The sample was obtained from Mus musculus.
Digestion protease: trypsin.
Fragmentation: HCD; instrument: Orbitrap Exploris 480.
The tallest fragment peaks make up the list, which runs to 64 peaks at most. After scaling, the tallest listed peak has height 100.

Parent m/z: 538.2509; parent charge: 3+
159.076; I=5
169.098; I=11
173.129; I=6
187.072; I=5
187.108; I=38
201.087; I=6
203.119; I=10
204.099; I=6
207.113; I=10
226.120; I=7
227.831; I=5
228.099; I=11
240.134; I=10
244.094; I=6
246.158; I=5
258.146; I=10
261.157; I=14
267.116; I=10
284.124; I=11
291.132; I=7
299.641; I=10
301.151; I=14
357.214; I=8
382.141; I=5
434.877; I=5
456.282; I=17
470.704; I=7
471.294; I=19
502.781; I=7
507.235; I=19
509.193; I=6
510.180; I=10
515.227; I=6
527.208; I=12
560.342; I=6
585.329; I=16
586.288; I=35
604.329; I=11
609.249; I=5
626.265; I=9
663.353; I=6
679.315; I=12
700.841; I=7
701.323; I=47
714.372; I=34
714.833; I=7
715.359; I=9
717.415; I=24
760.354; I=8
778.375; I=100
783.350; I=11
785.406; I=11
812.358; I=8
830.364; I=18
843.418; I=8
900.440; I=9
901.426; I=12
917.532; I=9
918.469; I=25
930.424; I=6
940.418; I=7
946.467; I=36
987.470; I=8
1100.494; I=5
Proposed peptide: QHM(ox)NVSGEENPLNK
Reliability: very strong
Modified residues: oxidation on M3 | Theoretical neutral mass: 1611.7311 Da | Precursor error: -0.2 ppm | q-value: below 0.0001 | Precursor neutral mass: 1611.731 Da | Order not shown by the fragments: Q1-N4, P11-L12, N13-K14
Fragment ions:
261.157 y2
471.294 y4
585.329 y5
714.372 y6
843.418 y7
900.440 y8
987.470 y9
527.208 b4
626.265 b5
357.214 y3-NH3
509.193 b4-H2O
510.180 b4-NH3
609.249 b5-NH3